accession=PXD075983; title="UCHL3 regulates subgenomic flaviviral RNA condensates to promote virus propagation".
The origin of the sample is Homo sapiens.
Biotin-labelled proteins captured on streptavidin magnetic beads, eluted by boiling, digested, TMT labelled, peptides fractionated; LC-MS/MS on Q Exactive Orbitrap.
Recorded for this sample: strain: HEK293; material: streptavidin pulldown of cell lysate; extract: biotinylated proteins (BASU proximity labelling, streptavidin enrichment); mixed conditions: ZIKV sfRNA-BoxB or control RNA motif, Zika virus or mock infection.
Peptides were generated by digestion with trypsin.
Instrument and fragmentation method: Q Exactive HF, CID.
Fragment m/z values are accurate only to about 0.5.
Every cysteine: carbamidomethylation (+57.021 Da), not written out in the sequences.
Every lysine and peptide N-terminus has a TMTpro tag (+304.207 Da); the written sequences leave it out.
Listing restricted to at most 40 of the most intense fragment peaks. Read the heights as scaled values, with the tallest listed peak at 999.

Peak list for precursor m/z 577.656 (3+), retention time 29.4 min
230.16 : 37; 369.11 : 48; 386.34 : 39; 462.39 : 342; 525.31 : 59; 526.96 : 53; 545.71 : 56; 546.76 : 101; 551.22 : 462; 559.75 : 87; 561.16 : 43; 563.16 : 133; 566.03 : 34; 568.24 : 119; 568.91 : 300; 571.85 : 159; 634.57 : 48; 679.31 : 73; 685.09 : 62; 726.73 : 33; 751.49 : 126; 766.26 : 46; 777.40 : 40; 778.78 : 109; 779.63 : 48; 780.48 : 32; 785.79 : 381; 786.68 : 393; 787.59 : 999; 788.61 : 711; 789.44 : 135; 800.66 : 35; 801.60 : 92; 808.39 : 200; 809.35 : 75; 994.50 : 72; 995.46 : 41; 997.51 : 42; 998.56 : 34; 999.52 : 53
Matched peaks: 462.39 y8++ or b3++ | 808.39 y7 | 571.85 p-H2O+++ | 568.24 b5-H2O++ | 778.78 b9++ | 809.35 y7 13C | 679.31 y6 | 994.50 y9 | 685.09 b7++ | 526.96 b4++ | 634.57 b6++ | 995.46 y9 13C
Top hit: KADETNTTSR
Certainty: 99%
PTMs: only the fixed ones
Intensity explained: 23%
Backbone bonds with an ion: 6 of 9
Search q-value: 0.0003
From protein: MAP7 domain-containing protein 3 (MAP7D3, Q8IWC1)
Observed mass: 1729.946 Da